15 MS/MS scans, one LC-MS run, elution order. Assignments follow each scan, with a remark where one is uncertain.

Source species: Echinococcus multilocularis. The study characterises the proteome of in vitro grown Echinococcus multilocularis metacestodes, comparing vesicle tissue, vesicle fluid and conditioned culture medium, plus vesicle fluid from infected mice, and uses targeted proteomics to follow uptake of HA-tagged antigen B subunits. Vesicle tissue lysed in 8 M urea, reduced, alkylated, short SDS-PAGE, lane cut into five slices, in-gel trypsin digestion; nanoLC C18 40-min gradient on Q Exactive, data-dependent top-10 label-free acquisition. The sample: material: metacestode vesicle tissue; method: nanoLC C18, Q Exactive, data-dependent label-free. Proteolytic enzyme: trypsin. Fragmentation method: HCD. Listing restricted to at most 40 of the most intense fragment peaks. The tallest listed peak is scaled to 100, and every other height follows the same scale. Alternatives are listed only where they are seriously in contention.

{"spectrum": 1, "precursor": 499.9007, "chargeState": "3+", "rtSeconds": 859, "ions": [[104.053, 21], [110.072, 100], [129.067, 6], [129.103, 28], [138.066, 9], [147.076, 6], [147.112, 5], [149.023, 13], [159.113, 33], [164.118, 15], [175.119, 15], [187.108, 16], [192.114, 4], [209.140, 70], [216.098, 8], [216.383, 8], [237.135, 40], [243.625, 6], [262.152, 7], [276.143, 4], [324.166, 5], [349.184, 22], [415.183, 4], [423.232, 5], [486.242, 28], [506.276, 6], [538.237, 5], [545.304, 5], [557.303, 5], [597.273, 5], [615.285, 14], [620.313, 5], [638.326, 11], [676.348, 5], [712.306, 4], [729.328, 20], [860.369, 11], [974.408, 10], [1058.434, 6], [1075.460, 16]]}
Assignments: {"104.053": "immonium M", "110.072": "immonium H", "159.113": "int. VS-CO", "175.119": "y1", "187.108": "int. VS", "209.140": "a2", "216.098": "int. TN", "237.135": "b2", "243.625": "y4++", "262.152": "y2", "324.166": "b3", "349.184": "y3", "423.232": "b4", "486.242": "y4", "506.276": "b5-H2O", "538.237": "y9++", "597.273": "y5-H2O", "615.285": "y5", "620.313": "b6-H2O", "638.326": "b6", "712.306": "y6-NH3", "729.328": "y6", "860.369": "y7", "974.408": "y8", "1058.434": "y9-NH3", "1075.460": "y9"}
Likeliest peptide: HVSVTNMNEHSSR [very strong, 99%]
Taxon: Echinococcus multilocularis | Measured neutral mass: 1496.680 Da | Residues whose order the peaks leave open: H1-V2

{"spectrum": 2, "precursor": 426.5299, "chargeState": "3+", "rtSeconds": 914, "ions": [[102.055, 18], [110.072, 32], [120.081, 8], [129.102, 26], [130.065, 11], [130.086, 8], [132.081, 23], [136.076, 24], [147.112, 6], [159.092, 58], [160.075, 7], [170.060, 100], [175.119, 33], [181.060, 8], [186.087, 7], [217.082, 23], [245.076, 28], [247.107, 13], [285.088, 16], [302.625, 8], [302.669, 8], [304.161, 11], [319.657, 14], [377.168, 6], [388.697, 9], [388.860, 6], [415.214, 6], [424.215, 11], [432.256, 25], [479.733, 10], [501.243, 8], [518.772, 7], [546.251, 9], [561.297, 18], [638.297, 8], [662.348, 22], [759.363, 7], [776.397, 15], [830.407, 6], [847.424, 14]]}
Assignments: {"102.055": "immonium E", "159.092": "immonium W", "175.119": "y1", "304.161": "y2", "388.697": "y6++", "415.214": "y7-H2O++", "424.215": "y7++", "432.256": "y3", "479.733": "y8-H2O++", "546.251": "y9++", "561.297": "y4", "662.348": "y5", "759.363": "y6-NH3", "776.397": "y6", "830.407": "y7-NH3", "847.424": "y7"}
Likeliest peptide: WDEANTEKER [very strong, 99%]
Taxon: Echinococcus multilocularis | Measured neutral mass: 1276.568 Da | Residues whose order the peaks leave open: D2-E3

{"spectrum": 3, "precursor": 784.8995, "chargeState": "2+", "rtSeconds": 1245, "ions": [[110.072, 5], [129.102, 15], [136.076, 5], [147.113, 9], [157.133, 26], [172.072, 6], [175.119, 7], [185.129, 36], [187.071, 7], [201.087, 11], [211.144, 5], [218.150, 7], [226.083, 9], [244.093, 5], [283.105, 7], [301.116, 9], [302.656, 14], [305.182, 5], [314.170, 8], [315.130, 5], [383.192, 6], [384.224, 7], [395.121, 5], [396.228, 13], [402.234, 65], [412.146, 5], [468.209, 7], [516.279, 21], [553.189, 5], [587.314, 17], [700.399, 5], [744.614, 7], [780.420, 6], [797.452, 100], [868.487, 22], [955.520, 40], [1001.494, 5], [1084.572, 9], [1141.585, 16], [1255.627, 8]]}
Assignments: {"129.102": "y1-H2O", "147.113": "y1", "157.133": "a2", "172.072": "int. NG", "185.129": "b2", "187.071": "int. GE", "201.087": "int. AE", "211.144": "int. PL", "218.150": "y2", "226.083": "int. EN-H2O", "244.093": "int. EN", "283.105": "int. ENG-H2O", "301.116": "int. ENG", "305.182": "y3", "314.170": "b3", "315.130": "int. AEN", "384.224": "y4-H2O", "402.234": "y4", "468.209": "b5-NH3", "516.279": "y5", "587.314": "y6", "700.399": "y7", "780.420": "y8-NH3", "797.452": "y8", "868.487": "y9", "955.520": "y10", "1084.572": "y11", "1141.585": "y12", "1255.627": "y13"}
Likeliest peptide: LAENGESAPLANPSAK [very strong, 99%]
Taxon: Echinococcus multilocularis | Measured neutral mass: 1567.784 Da | Residues whose order the peaks leave open: L1-A2

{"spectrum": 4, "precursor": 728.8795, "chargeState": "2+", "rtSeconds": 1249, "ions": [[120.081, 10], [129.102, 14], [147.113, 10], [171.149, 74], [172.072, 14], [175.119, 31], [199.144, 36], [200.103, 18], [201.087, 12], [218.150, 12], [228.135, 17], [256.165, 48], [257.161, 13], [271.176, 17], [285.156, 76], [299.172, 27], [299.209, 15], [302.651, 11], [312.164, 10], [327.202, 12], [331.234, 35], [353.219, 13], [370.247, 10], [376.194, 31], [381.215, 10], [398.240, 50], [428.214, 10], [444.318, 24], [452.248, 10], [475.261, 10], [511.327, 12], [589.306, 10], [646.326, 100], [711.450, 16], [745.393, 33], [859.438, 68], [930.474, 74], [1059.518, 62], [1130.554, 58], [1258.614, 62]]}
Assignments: {"171.149": "a2", "172.072": "int. GN", "175.119": "y1", "199.144": "b2", "200.103": "int. GAA", "201.087": "int. AE", "228.135": "int. VGA", "256.165": "b3", "285.156": "int. ANV", "299.172": "int. VGAA", "299.209": "a4", "327.202": "b4", "370.247": "a5", "376.194": "y4", "398.240": "b5", "475.261": "y5", "589.306": "y6", "646.326": "y7", "745.393": "y8", "859.438": "y9", "930.474": "y10", "1059.518": "y11", "1130.554": "y12", "1258.614": "y14"}
Likeliest peptide: VVGAAEANVGNVGGSR [very strong, 99%]
Taxon: Echinococcus multilocularis | Measured neutral mass: 1455.744 Da | Residues whose order the peaks leave open: G13-S15

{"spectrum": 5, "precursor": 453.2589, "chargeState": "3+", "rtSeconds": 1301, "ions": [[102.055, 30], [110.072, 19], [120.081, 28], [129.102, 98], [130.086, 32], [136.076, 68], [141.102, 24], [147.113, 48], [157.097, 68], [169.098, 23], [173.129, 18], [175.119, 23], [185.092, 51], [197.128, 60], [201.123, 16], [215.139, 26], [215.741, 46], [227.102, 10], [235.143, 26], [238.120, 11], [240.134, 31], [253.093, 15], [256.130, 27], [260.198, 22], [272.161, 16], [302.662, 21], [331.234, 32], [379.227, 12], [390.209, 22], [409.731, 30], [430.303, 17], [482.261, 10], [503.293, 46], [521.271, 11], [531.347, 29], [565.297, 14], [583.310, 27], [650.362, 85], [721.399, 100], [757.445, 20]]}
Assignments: {"102.055": "a1", "129.102": "y1-H2O", "130.086": "y1-NH3", "147.113": "y1", "215.139": "a2", "260.198": "y2", "272.161": "int. TVA", "331.234": "y3", "379.227": "y7++", "430.303": "y4", "482.261": "b4-H2O", "531.347": "y5", "583.310": "b5-H2O", "757.445": "y7"}
Likeliest peptide: ELEKTPETVALK [very strong, 99%]
Taxon: Echinococcus multilocularis | Measured neutral mass: 1356.755 Da | Residues whose order the peaks leave open: E1-T5, P6-E7
Likely also present: SPAFINTR (2+, m/z 453.25): y1 175.119, b2 185.092, b3 256.130, y3 390.209, y4 503.293, y5 650.362, y6 721.399

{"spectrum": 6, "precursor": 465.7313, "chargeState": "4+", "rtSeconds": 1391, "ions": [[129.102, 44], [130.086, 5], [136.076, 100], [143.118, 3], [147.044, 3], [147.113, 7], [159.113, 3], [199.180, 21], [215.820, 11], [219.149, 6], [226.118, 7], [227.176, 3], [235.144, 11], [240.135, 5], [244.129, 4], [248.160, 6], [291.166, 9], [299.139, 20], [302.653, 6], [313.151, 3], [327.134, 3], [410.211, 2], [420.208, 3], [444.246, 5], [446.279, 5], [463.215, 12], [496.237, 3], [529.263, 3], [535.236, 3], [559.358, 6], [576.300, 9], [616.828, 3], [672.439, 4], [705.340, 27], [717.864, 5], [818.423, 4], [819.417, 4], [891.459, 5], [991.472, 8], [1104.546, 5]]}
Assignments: {"129.102": "y1-H2O", "130.086": "y1-NH3", "136.076": "immonium Y", "147.113": "y1", "244.129": "int. DK", "291.166": "y3", "299.139": "a2", "327.134": "b2", "410.211": "y8++", "444.246": "int. SDKL", "463.215": "y5", "496.237": "y10++", "576.300": "y6", "616.828": "y12++", "717.864": "y14++", "819.417": "y8", "991.472": "y10", "1104.546": "y11"}
Likeliest peptide: YYVSDKLGDDKLGDGSK [very strong, 99%]
Measured neutral mass: 1858.896 Da | Residues whose order the peaks leave open: S4-D5, G8-D9, D10-K11, G13-D14, G15-S16
Likely also present: IIGLDGDTK (2+, m/z 466.26): b2 227.176, y2 248.160, y4 420.208, y5 535.236, y7 705.340, y8 818.423

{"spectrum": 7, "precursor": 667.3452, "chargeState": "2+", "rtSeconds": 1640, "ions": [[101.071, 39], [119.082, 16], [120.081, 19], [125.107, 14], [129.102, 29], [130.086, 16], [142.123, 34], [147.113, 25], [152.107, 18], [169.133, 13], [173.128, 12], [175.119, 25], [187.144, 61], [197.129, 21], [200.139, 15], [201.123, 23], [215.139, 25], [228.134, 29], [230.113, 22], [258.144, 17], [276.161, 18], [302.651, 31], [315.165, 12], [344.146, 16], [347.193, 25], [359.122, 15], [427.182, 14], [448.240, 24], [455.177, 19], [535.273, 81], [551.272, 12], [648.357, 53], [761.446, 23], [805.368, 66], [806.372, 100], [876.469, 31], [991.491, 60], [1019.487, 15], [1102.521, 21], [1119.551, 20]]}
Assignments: {"101.071": "immonium Q", "129.102": "y1-H2O", "130.086": "y1-NH3", "147.113": "y1", "173.128": "int. LS-CO", "187.144": "a2", "197.129": "b2-H2O", "201.123": "int. LS", "215.139": "b2", "230.113": "int. TQ", "258.144": "y2-H2O", "344.146": "int. DDL", "347.193": "y3", "359.122": "int. QDD", "448.240": "y4", "535.273": "y5", "551.272": "y10-H2O++", "648.357": "y6", "761.446": "y7", "876.469": "y8", "991.491": "y9", "1102.521": "y10-NH3", "1119.551": "y10"}
Likeliest peptide: LTQDDLLSTAEK [very strong, 99%]
Taxon: Echinococcus multilocularis | Measured neutral mass: 1332.676 Da | Residues whose order the peaks leave open: L1-T2, A10-E11

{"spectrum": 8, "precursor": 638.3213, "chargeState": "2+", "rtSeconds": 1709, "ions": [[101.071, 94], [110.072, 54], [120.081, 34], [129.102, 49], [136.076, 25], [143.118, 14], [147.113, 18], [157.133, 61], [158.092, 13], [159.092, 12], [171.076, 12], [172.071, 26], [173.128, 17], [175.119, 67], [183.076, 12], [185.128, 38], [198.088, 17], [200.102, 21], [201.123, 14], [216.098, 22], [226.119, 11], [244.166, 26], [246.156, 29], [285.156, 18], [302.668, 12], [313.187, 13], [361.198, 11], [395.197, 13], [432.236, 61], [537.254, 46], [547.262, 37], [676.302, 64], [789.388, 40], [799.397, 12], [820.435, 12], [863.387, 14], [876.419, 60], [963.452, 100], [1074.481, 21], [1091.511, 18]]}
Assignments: {"101.071": "immonium Q", "157.133": "a2", "158.092": "y1-NH3", "159.092": "immonium W", "173.128": "int. SI-CO", "175.119": "y1", "185.128": "b2", "198.088": "int. QS-H2O", "200.102": "int. AQ", "201.123": "int. SI", "216.098": "int. QS", "313.187": "b3", "361.198": "y2", "395.197": "y6++", "432.236": "y3", "537.254": "y9-H2O++", "547.262": "y4", "676.302": "y5", "789.388": "y6", "876.419": "y7", "963.452": "y8", "1074.481": "y9-NH3", "1091.511": "y9"}
Likeliest peptide: LAQSSIEDAWR [very strong, 99%]
Taxon: Echinococcus multilocularis | Measured neutral mass: 1274.628 Da | Residues whose order the peaks leave open: L1-A2

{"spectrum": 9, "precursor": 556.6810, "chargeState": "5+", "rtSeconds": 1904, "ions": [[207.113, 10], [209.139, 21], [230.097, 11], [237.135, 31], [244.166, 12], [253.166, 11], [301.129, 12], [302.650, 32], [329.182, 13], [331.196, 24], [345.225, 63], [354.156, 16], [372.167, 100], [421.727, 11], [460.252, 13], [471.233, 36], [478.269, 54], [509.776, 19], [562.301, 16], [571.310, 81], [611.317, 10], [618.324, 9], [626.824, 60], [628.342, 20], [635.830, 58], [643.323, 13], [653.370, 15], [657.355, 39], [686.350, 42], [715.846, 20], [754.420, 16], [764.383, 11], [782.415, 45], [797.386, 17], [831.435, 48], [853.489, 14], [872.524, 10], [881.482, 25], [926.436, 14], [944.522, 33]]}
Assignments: {"207.113": "a2", "209.139": "int. HV-CO", "237.135": "int. HV", "301.129": "int. YH", "345.225": "y3", "354.156": "b3-H2O", "372.167": "b3", "421.727": "y7++", "460.252": "y4", "471.233": "b4", "478.269": "y8++", "562.301": "b11++", "571.310": "y9++", "626.824": "b12++", "635.830": "y10++", "643.323": "b6", "686.350": "y6", "715.846": "y11++"}
Likeliest peptide: AYHVTAIRPGGEPC(cam)EWLRPEDAVR [very strong, 99%]
Taxon: Echinococcus multilocularis | Measured neutral mass: 2778.369 Da | Residues whose order the peaks leave open: A1-H3, T5-A6, I7-G11, P19-E20, A22-R24

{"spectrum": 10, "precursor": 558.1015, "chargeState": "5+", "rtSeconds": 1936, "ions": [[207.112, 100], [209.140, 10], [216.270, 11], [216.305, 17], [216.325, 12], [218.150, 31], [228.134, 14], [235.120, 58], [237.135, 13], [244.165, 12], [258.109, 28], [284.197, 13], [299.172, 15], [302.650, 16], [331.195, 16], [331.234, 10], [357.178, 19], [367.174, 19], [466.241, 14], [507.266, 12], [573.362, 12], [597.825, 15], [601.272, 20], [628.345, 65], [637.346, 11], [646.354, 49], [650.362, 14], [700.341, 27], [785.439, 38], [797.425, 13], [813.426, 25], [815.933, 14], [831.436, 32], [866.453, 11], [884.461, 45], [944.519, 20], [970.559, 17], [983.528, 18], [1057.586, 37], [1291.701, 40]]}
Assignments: {"218.150": "y2", "284.197": "int. VLA", "299.172": "int. AVQ", "331.234": "y3", "357.178": "int. VQE", "367.174": "int. TQH", "466.241": "int. TQHV", "507.266": "int. PHSGK", "573.362": "y5", "597.825": "y11++", "637.346": "y12-H2O++", "646.354": "y12++", "785.439": "y7", "815.933": "y15-NH3++", "970.559": "y9", "1057.586": "y10", "1291.701": "y12"}
Likeliest peptide: GVSFTQHVLAVQEVPHSGKPDELLAK [strong, 90%]
Taxon: Echinococcus multilocularis | Measured neutral mass: 2785.471 Da | Residues whose order the peaks leave open: G1-V14, G18-K19, P20-D21, E22-L23, A25-K26

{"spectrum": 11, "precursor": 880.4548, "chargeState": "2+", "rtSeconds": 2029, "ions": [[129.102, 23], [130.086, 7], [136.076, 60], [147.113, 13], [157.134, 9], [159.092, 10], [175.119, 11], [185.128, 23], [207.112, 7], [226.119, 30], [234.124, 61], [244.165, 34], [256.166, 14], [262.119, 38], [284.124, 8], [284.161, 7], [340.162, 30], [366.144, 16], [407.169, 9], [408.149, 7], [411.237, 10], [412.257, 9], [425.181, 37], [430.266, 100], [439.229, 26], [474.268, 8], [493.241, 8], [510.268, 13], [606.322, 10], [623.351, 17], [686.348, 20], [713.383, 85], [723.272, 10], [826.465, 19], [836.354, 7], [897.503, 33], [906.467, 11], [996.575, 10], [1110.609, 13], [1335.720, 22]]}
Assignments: {"129.102": "y1-H2O", "130.086": "y1-NH3", "136.076": "immonium Y", "147.113": "y1", "157.134": "int. AL-CO", "185.128": "int. AL", "226.119": "int. PQ", "234.124": "a2", "262.119": "b2", "284.124": "int. PAD", "284.161": "int. PSV", "340.162": "int. PQN", "407.169": "b3-H2O", "412.257": "y4-H2O", "425.181": "b3", "430.266": "y4", "439.229": "int. PQNV", "510.268": "int. PQNVA", "623.351": "int. PQNVAL", "713.383": "y7", "826.465": "y8", "897.503": "y9", "996.575": "y10", "1110.609": "y11", "1335.720": "y13"}
Likeliest peptide: NFYPQNVALPADPSVK [very strong, 99%]
Measured neutral mass: 1758.895 Da | Residues whose order the peaks leave open: N1-F2, P4-Q5, P10-D12, P13-V15

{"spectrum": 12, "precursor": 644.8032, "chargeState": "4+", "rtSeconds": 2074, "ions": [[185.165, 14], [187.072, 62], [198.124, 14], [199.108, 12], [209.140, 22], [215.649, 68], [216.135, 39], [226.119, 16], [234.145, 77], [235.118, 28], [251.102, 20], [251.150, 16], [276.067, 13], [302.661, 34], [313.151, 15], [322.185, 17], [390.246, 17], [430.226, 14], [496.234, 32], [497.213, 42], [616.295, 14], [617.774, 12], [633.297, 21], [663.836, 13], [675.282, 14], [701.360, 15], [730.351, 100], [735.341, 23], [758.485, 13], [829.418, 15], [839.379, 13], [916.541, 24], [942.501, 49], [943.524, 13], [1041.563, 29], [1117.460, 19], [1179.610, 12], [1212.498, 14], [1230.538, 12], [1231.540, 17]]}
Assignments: {"187.072": "b2", "216.135": "y2-H2O", "234.145": "y2", "235.118": "int. PH", "251.150": "int. LH", "322.185": "int. ALH", "430.226": "int. DSKV", "496.234": "y4", "497.213": "int. PHFD", "616.295": "b6", "633.297": "y5", "730.351": "y6", "829.418": "y7", "942.501": "y8", "1041.563": "y9"}
Likeliest peptide: DADSKVC(cam)C(cam)DYALHVIVPHFDSK [strong, 90%]
Taxon: Echinococcus multilocularis | Measured neutral mass: 2575.184 Da | Residues whose order the peaks leave open: D1-A2, D3-V6, C7-H13, F19-D20, S21-K22

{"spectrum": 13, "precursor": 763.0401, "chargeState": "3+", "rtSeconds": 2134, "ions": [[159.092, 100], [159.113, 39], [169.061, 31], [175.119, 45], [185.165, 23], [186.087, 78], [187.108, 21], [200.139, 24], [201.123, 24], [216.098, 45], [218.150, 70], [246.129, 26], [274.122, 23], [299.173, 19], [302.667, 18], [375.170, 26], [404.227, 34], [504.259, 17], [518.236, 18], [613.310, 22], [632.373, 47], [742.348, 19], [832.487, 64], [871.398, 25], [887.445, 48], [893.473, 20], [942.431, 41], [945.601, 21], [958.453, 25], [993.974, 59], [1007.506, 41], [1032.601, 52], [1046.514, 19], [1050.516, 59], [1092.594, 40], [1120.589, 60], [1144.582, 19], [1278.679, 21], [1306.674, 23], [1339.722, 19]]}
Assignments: {"200.139": "y2-H2O", "201.123": "y2-NH3", "218.150": "y2", "246.129": "a2", "274.122": "b2", "375.170": "b3", "887.445": "y9", "1007.506": "y19++"}
Likeliest peptide: C(cam)LTPC(cam)TLNQVVNPGLAESDAK [weak, 60%]
Measured neutral mass: 2286.098 Da

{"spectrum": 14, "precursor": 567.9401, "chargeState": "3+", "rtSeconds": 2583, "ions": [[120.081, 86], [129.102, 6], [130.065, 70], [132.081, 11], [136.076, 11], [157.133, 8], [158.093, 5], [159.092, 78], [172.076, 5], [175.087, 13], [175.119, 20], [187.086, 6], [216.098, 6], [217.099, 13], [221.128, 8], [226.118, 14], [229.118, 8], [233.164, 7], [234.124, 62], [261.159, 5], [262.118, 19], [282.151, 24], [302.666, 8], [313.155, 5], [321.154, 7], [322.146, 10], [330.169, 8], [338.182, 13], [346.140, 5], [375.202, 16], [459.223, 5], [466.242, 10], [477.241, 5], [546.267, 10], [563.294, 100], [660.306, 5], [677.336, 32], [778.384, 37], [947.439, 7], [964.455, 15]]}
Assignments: {"120.081": "immonium F", "136.076": "immonium Y", "158.093": "y1-NH3", "159.092": "immonium W", "175.119": "y1", "216.098": "int. TN", "226.118": "int. PQ", "229.118": "int. LD", "233.164": "int. FL-CO", "234.124": "a2", "261.159": "int. FL", "262.118": "b2", "282.151": "y4++", "321.154": "y2-NH3", "338.182": "y2", "375.202": "b3", "466.242": "y3", "546.267": "y4-NH3", "563.294": "y4", "660.306": "y5-NH3", "677.336": "y5", "778.384": "y6", "947.439": "y7-NH3", "964.455": "y7"}
Likeliest peptide: NFLDTFWTNPQYR [very strong, 99%]
Taxon: Echinococcus multilocularis | Measured neutral mass: 1700.798 Da | Residues whose order the peaks leave open: N1-F2, D4-F6

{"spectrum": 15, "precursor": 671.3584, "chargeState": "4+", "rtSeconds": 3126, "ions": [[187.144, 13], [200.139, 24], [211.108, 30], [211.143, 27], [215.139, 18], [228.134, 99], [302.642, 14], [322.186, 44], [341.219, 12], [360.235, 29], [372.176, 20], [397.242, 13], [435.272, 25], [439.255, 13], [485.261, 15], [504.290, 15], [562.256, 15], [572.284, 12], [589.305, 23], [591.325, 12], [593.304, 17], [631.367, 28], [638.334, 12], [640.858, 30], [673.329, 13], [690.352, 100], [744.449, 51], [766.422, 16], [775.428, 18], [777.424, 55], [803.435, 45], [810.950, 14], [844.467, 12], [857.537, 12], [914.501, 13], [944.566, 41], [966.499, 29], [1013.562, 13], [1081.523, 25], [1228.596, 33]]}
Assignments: {"187.144": "int. LT-CO", "200.139": "a2", "211.108": "b2-NH3", "211.143": "int. PI", "215.139": "int. LT", "228.134": "b2", "341.219": "b3", "360.235": "y3", "439.255": "int. PILD", "589.305": "y5", "673.329": "y6-NH3", "690.352": "y6", "803.435": "y7", "966.499": "y8", "1081.523": "y9", "1228.596": "y10"}
Likeliest peptide: LNLTPILDKFEAVFDYITNDGRK [strong, 90%]
Taxon: Echinococcus multilocularis | Measured neutral mass: 2681.404 Da | Residues whose order the peaks leave open: L1-N2, T4-V13, N19-D20, G21-K23
Likely also present: AIHLLNDPHLGVVTSAVSLIEELIK (4+, m/z 671.14): b3 322.186, b4 435.272, y5 631.367, y6 744.449, b7 777.424, y7 857.537, y8 944.566